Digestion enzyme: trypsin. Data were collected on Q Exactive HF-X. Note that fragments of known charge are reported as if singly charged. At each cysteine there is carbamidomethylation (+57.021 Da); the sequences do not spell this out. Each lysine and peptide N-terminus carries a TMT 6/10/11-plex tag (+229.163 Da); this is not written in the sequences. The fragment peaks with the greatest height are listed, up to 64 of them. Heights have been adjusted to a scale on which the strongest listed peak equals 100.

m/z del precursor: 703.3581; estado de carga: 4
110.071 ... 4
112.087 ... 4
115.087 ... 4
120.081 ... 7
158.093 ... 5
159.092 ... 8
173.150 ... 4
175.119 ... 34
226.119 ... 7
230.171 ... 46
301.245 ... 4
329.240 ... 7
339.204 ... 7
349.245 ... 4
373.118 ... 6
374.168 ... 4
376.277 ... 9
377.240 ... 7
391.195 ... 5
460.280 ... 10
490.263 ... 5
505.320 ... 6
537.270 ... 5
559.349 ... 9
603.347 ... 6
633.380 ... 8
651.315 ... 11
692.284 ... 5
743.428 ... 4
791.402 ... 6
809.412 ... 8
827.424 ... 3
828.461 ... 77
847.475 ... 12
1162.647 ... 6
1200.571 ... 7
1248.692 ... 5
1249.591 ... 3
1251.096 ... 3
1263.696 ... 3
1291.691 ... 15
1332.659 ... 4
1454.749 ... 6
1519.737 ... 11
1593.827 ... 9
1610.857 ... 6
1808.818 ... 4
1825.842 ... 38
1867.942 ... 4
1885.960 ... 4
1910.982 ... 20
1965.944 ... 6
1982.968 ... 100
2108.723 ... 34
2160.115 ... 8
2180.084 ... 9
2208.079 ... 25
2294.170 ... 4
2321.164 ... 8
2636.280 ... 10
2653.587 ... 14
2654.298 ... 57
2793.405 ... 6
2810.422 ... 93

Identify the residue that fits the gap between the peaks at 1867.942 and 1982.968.
They sit 115.026 apart, and that matches aspartate (D) (residue mass 115.027).

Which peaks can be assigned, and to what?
{"imm(R-NH3)": 112.087, "imm(F)": 120.081, "y1-NH3": 158.093, "y1": 175.119, "internal PQ": 226.119, "tag ion": 230.171, "internal PQL": 339.204, "a1": 349.245, "internal PCD": 373.118, "y3-NH3": 374.168, "b1": 377.240, "y3": 391.195, "y4": 490.263, "b2": 537.270, "y5": 603.347, "b3": 651.315, "y7": 828.461, "b6": 1162.647, "y10": 1200.571, "a7": 1263.696, "b7": 1291.691, "b8": 1454.749, "y12": 1519.737, "b9-NH3": 1593.827, "b9": 1610.857, "b11": 1867.942, "b12-NH3": 1965.944, "b12": 1982.968, "y16": 2160.115, "a14": 2180.084, "b14": 2208.079, "b15": 2321.164, "parent": 2810.422}

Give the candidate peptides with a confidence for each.
#1 FCNPGKEYRPCDPQLVSER (secure)

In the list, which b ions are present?
b1, b2, b3, b6, b7, b8, b9, b11, b12, b14 and b15.